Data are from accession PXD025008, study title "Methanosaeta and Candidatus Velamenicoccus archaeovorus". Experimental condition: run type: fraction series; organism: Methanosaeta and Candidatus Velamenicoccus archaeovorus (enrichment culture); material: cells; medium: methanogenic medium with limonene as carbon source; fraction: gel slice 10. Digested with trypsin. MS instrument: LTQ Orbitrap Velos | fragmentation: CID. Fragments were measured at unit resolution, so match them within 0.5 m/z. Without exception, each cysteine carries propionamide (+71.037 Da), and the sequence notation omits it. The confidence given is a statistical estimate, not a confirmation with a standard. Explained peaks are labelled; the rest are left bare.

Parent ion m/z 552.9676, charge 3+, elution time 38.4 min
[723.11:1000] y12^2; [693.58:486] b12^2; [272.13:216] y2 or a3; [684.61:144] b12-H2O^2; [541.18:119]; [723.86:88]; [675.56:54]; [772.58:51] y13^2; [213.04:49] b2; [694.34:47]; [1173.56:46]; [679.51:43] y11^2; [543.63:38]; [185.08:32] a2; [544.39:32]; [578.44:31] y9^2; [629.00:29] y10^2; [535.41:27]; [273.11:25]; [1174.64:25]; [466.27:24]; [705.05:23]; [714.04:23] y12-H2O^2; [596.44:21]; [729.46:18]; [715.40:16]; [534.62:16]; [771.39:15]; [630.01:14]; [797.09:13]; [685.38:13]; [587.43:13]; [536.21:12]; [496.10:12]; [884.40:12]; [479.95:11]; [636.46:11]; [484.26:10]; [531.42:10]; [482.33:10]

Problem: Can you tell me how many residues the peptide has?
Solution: The peptide is 14 residues long.

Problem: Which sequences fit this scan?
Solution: IVSTTIQEEIRDPR
Estimated probability: 99%

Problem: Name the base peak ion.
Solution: m/z 723.11 is assigned as y12^2, that is, the last 12 residues (STTIQEEIRDPR), charge 2+.

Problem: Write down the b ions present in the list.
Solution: b2 and b12.

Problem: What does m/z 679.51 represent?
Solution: The peak at m/z 679.51 comes from y11^2, that is, the last 11 residues (TTIQEEIRDPR), charge 2+.

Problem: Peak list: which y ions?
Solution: y9, y10, y11, y12 and y13.